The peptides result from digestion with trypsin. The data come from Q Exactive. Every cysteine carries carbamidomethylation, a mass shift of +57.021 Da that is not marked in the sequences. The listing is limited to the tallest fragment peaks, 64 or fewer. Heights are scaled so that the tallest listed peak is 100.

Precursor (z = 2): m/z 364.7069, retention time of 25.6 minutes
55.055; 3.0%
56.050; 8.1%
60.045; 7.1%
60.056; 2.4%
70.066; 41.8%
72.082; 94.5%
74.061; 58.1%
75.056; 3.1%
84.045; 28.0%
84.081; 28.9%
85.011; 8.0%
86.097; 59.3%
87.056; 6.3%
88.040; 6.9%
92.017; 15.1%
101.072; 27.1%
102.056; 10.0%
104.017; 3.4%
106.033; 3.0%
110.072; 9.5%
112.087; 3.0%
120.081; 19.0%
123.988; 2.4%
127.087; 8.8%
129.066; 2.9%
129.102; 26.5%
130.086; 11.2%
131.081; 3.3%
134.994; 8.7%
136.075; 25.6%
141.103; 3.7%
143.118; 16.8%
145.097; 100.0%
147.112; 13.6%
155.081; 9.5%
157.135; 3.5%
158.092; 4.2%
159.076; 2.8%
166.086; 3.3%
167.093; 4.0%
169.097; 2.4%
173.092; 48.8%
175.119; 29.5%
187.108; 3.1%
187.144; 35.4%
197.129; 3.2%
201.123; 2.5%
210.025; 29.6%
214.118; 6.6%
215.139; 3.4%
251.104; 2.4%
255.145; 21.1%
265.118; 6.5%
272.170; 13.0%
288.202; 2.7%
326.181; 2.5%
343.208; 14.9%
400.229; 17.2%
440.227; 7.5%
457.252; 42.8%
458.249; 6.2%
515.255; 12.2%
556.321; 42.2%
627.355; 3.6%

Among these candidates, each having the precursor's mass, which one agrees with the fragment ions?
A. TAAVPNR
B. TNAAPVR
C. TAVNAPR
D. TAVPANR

Candidate C: TAVNAPR. For the b and y ions, the match counts are 4 for A, 2 for B, 7 for C and 5 for D.

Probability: 0.99
Labelled peaks: 70.066 = imm P, 72.082 = imm V, 74.061 = a1, 87.056 = imm N, 112.087 = imm R-NH3, 141.103 = int AP-CO, 145.097 = a2, 155.081 = b2-H2O, 158.092 = y1-NH3, 169.097 = int AP, 173.092 = b2, 175.119 = y1, 214.118 = int VN, 255.145 = y2-NH3, 272.170 = y2, 326.181 = y3-NH3, 343.208 = y3, 440.227 = y4-NH3, 457.252 = y4, 556.321 = y5, 627.355 = y6